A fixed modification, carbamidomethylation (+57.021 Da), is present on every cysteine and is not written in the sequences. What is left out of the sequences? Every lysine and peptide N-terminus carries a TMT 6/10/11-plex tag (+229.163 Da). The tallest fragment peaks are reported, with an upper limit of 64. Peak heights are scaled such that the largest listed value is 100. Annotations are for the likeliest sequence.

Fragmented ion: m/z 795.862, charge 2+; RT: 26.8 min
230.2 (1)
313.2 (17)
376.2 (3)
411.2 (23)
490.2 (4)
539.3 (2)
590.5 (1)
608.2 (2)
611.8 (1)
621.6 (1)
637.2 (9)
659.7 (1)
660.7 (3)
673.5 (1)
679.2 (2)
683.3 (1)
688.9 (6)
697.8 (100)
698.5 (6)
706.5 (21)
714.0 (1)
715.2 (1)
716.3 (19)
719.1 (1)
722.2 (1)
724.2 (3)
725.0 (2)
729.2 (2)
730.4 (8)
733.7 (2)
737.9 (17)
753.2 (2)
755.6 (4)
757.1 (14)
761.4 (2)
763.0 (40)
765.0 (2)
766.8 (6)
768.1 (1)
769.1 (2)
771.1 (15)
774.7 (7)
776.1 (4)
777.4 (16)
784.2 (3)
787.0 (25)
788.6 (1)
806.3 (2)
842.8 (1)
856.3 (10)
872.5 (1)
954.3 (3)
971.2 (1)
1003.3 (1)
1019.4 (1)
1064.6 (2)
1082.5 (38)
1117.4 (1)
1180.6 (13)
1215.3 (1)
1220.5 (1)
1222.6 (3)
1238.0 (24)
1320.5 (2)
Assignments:
  376.2 y1 +K
  716.3 y4 +PEN
  1180.6 y8
  411.2 b1 +T[+79.9663]
  637.2 b3 +PE
  698.5 y4-18
  856.3 y6-98
  1082.5 y8-98
  539.3 b3-98
  777.4 b5-98
  1003.3 b7-98
  1117.4 b8-98
  776.1 a4
  787.0 precursor-18^2+
Suggested sequence: T[+79.9663]PES[+79.9663]APENK
How sure: 99%
Formula: C56[13C]8H107N13[15N]2O27P2
Calculated monoisotopic mass: 1589.7145 Da
Backbone bonds with an ion: 4 of 8
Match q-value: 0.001
Taxon: Homo sapiens

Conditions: Source species: Homo sapiens. Recorded for this sample: strain: HEK293T; material: cells; extract: phosphopeptide enrichment (Fe-NTA); fraction: 1. enzyme=trypsin. Acquisition: CID on Orbitrap Fusion Lumos. Expect fragment mass errors of up to 0.5 m/z.